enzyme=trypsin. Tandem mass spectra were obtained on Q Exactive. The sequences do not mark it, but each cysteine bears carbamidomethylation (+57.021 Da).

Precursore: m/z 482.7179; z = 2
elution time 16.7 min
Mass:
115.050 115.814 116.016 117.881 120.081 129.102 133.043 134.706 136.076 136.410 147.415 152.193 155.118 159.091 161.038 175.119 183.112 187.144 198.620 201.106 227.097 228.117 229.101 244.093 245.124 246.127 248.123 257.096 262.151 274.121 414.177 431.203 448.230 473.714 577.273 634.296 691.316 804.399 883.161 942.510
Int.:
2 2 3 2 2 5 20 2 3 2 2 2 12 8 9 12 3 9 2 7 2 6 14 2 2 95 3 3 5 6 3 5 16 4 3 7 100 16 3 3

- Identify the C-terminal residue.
  Residue: arginine (R).

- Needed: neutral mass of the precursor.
  The neutral mass is 963.421 Da, from (m/z − 1.00728) × 2.

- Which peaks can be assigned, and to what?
    175.119 y1 +R
  262.151 y2 +S
  448.230 y3 +W
  577.273 y4 +E
  634.296 y5 +G
  691.316 y6 +G
  804.399 y7 +L
  274.121 b2 +CL
  245.124 y2-NH3
  431.203 y3-NH3
  133.043 a1
  246.127 a2
  473.714 precursor-H2O(2+)
  115.050 GG internal
  244.093 GGE internal
  159.091 Imm-W

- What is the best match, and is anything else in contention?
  {"CLGGEWSR": 0.99}